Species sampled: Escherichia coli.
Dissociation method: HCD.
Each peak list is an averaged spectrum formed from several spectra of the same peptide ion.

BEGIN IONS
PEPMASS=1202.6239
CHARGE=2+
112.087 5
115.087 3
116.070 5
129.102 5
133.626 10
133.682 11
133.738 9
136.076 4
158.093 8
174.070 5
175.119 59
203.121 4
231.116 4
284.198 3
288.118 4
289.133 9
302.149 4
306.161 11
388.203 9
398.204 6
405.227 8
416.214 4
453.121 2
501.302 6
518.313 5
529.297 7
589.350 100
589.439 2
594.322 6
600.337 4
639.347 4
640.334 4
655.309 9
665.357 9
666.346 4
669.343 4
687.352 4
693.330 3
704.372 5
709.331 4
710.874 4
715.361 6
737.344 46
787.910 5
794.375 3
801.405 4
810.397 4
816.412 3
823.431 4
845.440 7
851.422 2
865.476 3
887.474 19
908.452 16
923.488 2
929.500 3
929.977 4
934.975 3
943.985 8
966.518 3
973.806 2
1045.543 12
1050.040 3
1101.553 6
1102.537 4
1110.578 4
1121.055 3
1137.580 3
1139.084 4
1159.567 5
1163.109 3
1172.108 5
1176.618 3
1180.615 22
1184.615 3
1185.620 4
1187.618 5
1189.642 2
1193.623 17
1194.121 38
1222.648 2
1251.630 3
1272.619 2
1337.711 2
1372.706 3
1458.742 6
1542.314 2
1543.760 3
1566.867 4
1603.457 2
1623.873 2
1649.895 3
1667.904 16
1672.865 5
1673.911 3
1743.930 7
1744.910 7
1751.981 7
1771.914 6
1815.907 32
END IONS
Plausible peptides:
- KGETLADTISVISTYVDAIVMR + a sodium ion in place of a proton (+21.982 Da) (site open)	confident, 98%
Protein match: Aspartate carbamoyltransferase catalytic subunit (pyrB, P0A786)
Protein's organism: Escherichia coli
Peak annotations: 589.350 [y5], 175.119 [y1], 737.344 [b7], 1194.121 [p-NH3^2], 1815.907 [b17], 1193.623 [p-H2O^2], 1667.904 [y15], 908.452 [b17^2], 1045.543 [y19^2], 306.161 [y2], 289.133 [y2-NH3], 388.203 [y3-NH3], 943.985 [b18^2], 158.093 [y1-NH3], 405.227 [y3], 529.297 [b5], 1101.553 [y20-NH3^2], 501.302 [a5], 398.204 [b4-H2O], 112.087 [R-NH3 immonium], 518.313 [y4], 704.372 [y6], 416.214 [b4], 231.116 [int VM], 203.121 [int VM-CO], 687.352 [y6-NH3], 136.076 [Y immonium], 288.118 [int GET], 669.343 [b13^2], 801.405 [b15^2], 929.977 [y17-NH3^2], 710.874 [b14-H2O^2], 1566.867 [y14], 600.337 [b6], 1649.895 [y15-H2O], 284.198 [int AIV], 934.975 [b18-H2O^2], 1137.580 [b11], 1050.040 [b20^2], 966.518 [y8], 1337.711 [b13]